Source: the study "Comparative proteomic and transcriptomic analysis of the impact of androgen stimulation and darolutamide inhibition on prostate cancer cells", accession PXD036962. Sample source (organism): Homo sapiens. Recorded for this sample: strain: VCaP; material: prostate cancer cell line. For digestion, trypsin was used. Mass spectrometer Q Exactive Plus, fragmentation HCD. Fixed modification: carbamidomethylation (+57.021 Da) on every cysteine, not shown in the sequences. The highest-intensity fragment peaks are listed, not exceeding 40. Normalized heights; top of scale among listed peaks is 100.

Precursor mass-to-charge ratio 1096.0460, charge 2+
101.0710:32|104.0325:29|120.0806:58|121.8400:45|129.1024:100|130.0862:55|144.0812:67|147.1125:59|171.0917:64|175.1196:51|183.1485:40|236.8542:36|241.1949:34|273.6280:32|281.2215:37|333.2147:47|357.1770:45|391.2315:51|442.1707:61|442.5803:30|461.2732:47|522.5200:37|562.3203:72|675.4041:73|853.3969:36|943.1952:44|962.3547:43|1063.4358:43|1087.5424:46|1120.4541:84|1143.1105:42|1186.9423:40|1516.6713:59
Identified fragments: -
Proposed sequence: unassigned